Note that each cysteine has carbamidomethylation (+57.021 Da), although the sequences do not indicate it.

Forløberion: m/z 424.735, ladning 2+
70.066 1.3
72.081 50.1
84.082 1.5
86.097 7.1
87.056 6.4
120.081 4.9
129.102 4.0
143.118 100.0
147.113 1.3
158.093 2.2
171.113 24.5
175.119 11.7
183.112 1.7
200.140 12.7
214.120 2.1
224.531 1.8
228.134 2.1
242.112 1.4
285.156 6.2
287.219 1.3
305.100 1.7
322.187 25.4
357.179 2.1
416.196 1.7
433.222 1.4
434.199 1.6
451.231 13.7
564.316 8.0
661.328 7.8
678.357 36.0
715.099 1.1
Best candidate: AVNIEFR
Confidence: 99%
Mods: none
Elemental formula: C38H61N11O11
Cleavages seen: 5 of 6
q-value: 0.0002
Source protein: Avirulence on Ve1 (Ave1, H9DUR1)
Position in protein: 126-132
Neutral mass: 847.455 Da
Order not fixed by the main ion series: A1-V2
Peaks accounted for: 175.119 is y1 | 322.187 is y2 | 451.231 is y3 | 564.316 is y4 | 678.357 is y5 | 171.113 is b2 | 285.156 is b3 | 158.093 is y1-17 | 433.222 is y3-18 | 434.199 is y3-17 | 661.328 is y5-17 | 143.118 is a2 | 200.140 is NI-28 internal | 214.120 is VN internal | 228.134 is NI internal | 357.179 is NIE internal | 72.081 is immonium V | 86.097 is immonium L/I | 87.056 is immonium N | 120.081 is immonium F

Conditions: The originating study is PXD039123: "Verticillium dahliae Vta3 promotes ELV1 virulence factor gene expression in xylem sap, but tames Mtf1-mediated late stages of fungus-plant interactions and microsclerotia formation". The sample was obtained from Verticillium dahliae JR2. Sample details: strain: JR2; material: mycelium; medium: potato dextrose medium; time: 5 days growth; extract: GFP-Trap pull-down eluate. Proteins were proteolysed with trypsin. Instrument | Q Exactive HF. Multiply charged fragments may be listed at their singly charged m/z, since the data were charge-deconvoluted.